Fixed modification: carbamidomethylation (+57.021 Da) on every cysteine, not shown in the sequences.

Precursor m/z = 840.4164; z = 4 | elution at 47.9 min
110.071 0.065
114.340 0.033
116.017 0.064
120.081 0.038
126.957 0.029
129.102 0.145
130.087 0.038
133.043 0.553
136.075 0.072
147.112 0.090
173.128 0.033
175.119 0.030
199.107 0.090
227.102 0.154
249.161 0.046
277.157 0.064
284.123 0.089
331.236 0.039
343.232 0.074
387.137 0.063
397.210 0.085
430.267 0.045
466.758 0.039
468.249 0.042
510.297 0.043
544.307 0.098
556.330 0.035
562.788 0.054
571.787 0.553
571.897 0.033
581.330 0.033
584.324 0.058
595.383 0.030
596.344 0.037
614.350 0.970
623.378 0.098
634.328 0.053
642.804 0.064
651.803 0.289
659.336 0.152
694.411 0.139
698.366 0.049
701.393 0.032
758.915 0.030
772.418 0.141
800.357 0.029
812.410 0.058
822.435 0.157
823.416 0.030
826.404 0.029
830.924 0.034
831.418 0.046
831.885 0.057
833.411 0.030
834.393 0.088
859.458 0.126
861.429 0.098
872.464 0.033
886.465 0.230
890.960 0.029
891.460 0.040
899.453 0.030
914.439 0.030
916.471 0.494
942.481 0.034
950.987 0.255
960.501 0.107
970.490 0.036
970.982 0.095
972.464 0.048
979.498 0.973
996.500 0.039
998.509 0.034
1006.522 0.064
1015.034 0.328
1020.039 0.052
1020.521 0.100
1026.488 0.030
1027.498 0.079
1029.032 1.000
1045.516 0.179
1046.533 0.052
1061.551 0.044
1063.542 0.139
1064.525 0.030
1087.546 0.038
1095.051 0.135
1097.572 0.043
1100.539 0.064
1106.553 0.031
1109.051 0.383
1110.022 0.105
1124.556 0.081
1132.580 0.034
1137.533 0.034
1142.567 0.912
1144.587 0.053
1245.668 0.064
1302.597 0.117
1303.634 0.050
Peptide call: LYLGHNYVTAIRNQQEGVCPEGSIDNSPVK
Probability correct: 99%
Mods: only the fixed ones
Chemical formula: C145H228N42O48S
Precursor mass error: -1.4 ppm
Bonds covered: 24 of 29
Organism: Mus musculus
Residues whose order the peaks leave open: L1-Y2, L3-H5, N13-Q14, P28-V29
Ions assigned:
b18^2+	1029.032
b17^2+	979.498
y11	1142.567
imm. C(cam)	133.043
y11^2+	571.787
y9	916.471
b19^2+	1109.051
y12^2+	651.803
b16^2+	950.987
b15^2+	886.465
y10	1045.516
b14^2+	822.435
int. PE	227.102
y6	659.336
y1-H2O	129.102
y7	772.418
y8	859.458
y12	1302.597
b8	960.501
b18-NH3^2+	1020.521
b7	861.429
y5	544.307
b17-NH3^2+	970.982
y1	147.112
int. PE-CO	199.107
int. PEG	284.123
y11-H2O	1124.556
y10-H2O	1027.498
y3	343.232
imm. Y	136.075
imm. H	110.071
b19-NH3^2+	1100.539
b11	1245.668
y12-H2O^2+	642.804
b2	277.157
b5	584.324
y11-H2O^2+	562.788
b16^3+	634.328
b18-H2O^2+	1020.039
b6	698.366
a2	249.161
y4	430.267
b9	1061.551
y1-NH3	130.087
b17-H2O^2+	970.490
b10	1132.580
b8-H2O	942.481
b12^2+	701.393
y9-NH3	899.453
y23^3+	833.411

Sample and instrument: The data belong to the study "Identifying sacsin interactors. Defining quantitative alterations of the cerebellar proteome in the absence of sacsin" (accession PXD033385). The study covers Homo sapiens and Mus musculus. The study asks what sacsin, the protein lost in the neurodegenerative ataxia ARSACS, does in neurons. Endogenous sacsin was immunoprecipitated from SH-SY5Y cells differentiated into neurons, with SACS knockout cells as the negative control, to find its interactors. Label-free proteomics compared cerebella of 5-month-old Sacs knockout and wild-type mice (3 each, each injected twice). Experimental condition: strain: C57BL/6; material: cerebellum; genotype: wild type; extract: whole tissue lysate (8 M urea); method: Orbitrap Exploris 480. Proteolysis: trypsin. The fragments were produced by HCD.